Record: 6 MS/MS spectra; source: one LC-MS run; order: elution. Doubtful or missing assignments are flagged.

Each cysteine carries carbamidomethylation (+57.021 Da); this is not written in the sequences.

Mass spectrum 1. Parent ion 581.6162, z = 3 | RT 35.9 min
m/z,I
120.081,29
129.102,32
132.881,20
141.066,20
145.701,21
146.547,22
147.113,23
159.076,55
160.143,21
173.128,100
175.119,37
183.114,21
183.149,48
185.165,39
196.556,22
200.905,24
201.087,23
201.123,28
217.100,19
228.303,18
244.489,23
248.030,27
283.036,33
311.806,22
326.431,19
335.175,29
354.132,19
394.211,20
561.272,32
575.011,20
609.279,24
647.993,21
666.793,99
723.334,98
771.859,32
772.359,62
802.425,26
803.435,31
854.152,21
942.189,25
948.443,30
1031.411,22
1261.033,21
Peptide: SIPLDEGEDEAQRQR
Confidence: good, 90%
Elemental formula: C70H115N23O29 | Intensity explained: 33% | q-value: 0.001 | Source protein: Cytoplasmic dynein 1 heavy chain 1 (DYNC1H1, A0A671V6I0) | Position in protein: 2381-2395 | Residues the ladder does not order: S1-I2, E6-D9, E10-Q14
Fragment annotation: 175.119 y1 +R | 394.211 y6 2+ | 609.279 y10 2+ | 666.793 y11 2+ +D | 723.334 y12 2+ +L | 771.859 y13 2+ +P | 201.123 b2 +SI | 183.114 b2-H2O | 173.128 a2

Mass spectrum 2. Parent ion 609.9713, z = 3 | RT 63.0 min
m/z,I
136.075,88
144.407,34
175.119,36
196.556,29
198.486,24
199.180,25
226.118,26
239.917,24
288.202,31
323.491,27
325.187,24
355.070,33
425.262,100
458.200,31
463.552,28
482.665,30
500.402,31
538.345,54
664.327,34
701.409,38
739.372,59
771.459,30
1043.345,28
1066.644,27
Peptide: GDERLPAGTDDYIHIR
Confidence: good, 90%
Elemental formula: C78H122N24O27 | Intensity explained: 52% | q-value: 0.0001 | Source protein: Eukaryotic translation initiation factor 1 (EIF1, A0A671XJM8) | Position in protein: 19-34 | Residues the ladder does not order: G1-R4, L5-A7, G8-D11
Fragment annotation: 175.119 y1 +R | 288.202 y2 +I | 425.262 y3 +H | 538.345 y4 +I | 701.409 y5 +Y | 458.200 b4 | 739.372 b7 +LPA | 226.118 int PAG | 136.075 immonium Y

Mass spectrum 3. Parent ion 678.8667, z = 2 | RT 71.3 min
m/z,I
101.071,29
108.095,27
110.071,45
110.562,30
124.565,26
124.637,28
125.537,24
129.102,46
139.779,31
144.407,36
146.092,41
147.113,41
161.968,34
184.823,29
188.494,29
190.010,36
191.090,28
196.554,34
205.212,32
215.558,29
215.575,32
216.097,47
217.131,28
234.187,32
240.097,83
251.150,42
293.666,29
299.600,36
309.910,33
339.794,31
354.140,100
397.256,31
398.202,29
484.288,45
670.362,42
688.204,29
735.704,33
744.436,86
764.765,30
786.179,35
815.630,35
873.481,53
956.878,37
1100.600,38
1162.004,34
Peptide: QQNLELFSHLK
Confidence: firm, 99%
Elemental formula: C61H97N17O18 | Intensity explained: 38% | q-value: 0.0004 | Source protein: Uncharacterized protein (LOC115574503, A0A671X3S2) | Position in protein: 256-266 | Residues the ladder does not order: N3-L4, L6-F7, H9-L10
Fragment annotation: 147.113 y1 +K | 397.256 y3 +HL | 484.288 y4 +S | 744.436 y6 +LF | 873.481 y7 +E | 1100.600 y9 +NL | 129.102 y1-H2O | 240.097 b2-NH3 | 354.140 b3-NH3 | 101.071 a1 | 670.362 prec-NH3 2+ | 110.071 immonium H

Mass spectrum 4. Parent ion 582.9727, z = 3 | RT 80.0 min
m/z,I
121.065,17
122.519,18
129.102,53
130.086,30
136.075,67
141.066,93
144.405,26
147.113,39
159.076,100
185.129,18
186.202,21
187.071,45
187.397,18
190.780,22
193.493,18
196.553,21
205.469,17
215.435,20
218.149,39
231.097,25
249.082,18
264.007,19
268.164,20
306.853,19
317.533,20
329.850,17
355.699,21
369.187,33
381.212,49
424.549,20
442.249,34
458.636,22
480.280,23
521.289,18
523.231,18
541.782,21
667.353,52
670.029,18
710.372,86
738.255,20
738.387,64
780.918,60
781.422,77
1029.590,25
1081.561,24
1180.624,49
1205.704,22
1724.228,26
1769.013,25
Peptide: GEPDRLGQALTEVYAK
Confidence: good, 90%
Elemental formula: C76H123N21O26 | Intensity explained: 46% | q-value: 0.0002 | Source protein: Vigilin (HDLBP, A0A671VJ82) | Position in protein: 349-364 | Residues the ladder does not order: G1-E2, P3-L10, T11-E12
Fragment annotation: 147.113 y1 +K | 218.149 y2 +A | 381.212 y3 +Y | 480.280 y4 +V | 710.372 y6 +TE | 780.918 y14 2+ | 187.071 b2 +GE | 129.102 y1-H2O | 130.086 y1-NH3 | 159.076 a2 | 369.187 int PDR | 667.353 int PDRLGQ | 136.075 immonium Y | 781.422 y14 2+ iso1

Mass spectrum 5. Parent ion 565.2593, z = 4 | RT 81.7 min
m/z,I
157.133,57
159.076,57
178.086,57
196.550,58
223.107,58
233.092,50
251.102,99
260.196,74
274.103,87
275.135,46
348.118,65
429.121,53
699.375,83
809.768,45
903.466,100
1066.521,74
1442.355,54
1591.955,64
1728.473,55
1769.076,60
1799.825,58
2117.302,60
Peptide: YSDALEDGGFHYGFNSTHLK
Confidence: good, 90%
Elemental formula: C102H140N26O33 | Intensity explained: 49% | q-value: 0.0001 | Source protein: Epoxide hydrolase 1 (LOC115596303, A0A671YVR0) | Position in protein: 225-244 | Residues the ladder does not order: Y1-S2, D3-H11, G13-F14, N15-H18, L19-K20
Fragment annotation: 260.196 y2 +LK | 699.375 y6 | 903.466 y8 +GF | 1066.521 y9 +Y | 251.102 b2 +YS | 233.092 b2-H2O | 348.118 b3-H2O | 223.107 a2 | 274.103 int SDA

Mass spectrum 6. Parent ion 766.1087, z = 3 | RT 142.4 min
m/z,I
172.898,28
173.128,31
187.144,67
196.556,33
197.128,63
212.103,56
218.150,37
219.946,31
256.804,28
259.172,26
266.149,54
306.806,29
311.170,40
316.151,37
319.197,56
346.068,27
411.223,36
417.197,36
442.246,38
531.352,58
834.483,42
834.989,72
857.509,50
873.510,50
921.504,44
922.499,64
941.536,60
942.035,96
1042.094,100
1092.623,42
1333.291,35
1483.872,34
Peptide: ITSLDVSEALRLPGVVDVITAK
Confidence: tentative, 60%
Fragment annotation: 218.150 y2 +AK | 319.197 y3 +T | 531.352 y5 +VI | 834.483 y16 2+ | 941.536 y18 2+ +DV | 197.128 b2-H2O | 187.144 a2 | 316.151 int SLD | 417.197 int TSLD | 834.989 y16 2+ iso1 | 942.035 y18 2+ iso1

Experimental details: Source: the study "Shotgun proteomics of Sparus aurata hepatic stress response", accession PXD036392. Material from Sparus aurata was analysed. Peptides were produced with trypsin as the protease. Run on Q Exactive.